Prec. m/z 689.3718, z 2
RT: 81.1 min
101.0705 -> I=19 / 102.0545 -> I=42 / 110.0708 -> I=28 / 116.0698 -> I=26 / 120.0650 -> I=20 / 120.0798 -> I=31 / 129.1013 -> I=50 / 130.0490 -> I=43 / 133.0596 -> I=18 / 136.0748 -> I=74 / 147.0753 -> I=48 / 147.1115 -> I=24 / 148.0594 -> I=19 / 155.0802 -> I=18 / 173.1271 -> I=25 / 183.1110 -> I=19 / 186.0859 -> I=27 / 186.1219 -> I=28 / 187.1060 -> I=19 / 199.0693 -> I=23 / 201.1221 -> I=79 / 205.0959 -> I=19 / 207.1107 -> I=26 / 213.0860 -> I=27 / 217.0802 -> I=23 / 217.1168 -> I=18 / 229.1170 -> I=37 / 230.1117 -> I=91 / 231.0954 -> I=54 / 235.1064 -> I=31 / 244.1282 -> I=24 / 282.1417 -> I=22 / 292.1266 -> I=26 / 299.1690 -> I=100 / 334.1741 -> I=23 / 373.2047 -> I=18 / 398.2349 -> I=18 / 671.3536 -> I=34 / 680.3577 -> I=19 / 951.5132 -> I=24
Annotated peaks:
a1	101.0705
Imm-E	102.0545
Imm-F	120.0798
y1-H2O	129.1013
y1	147.1115
b2	186.0859
y2-NH3	217.1168
b3-NH3	282.1417
int. FSG	292.1266
b3	299.1690
parent-H2O²⁺	680.3577
y9	951.5132
Suggested sequence: QGLQAEFSGIISK (fairly confident)
Theoretical neutral mass: 1376.7300 Da
Taxon: Blautia producta

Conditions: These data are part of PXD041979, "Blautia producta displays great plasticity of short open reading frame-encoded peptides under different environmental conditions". Source species: Blautia producta ATCC 27340 = DSM 2950. Recorded for this sample: strain: DSM 2950; genome: CP039126; material: cells; time: exponential phase; medium: YCFA; extract: low-molecular-weight fraction, basic depletion (ACN/TEAB). enzyme=trypsin. The fragmentation method was HCD.